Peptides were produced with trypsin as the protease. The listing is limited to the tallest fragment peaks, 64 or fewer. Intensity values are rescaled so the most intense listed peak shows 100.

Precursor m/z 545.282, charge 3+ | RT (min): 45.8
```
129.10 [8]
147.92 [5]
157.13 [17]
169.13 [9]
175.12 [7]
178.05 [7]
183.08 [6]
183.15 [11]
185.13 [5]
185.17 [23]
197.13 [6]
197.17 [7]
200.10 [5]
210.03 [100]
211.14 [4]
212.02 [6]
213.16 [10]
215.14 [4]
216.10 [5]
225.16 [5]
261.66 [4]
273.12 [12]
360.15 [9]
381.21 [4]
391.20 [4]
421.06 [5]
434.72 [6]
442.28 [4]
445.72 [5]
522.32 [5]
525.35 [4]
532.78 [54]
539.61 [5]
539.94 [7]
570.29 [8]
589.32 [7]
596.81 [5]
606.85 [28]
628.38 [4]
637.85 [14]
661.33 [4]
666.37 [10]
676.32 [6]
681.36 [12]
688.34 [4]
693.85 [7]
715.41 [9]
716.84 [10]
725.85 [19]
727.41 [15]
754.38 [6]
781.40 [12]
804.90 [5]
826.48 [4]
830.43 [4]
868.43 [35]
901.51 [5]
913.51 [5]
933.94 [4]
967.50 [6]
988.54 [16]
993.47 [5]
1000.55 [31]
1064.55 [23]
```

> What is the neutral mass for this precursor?
1632.824 Da. Working: subtract the proton mass 1.00728 from the m/z, then multiply by 3.

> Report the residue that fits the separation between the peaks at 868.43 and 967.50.
It works out to 99.07, which fits valine (V) (residue mass 99.07).

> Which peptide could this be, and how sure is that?
1. SGQSPLPVSN(+0.98)GSPHIR, almost certain, 99%

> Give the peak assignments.
532.78 y10++, 868.43 y8+, 1064.55 y10+, 637.85 y12++, 781.40 y7+, 273.12 b3+, 681.36 y13++, 666.37 y6+, 360.15 b4+, 570.29 b6+, 589.32 y11++, 175.12 y1+, 539.94 precursor-NH3+++ M+1, 434.72 y8++, 967.50 y9+, 522.32 y4+, 539.61 precursor-NH3+++, 391.20 y7++, 261.66 y4++

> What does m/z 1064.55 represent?
That peak, m/z 1064.55, is y10+: the last 10 residues (PVSNGSPHIR), charge 1+.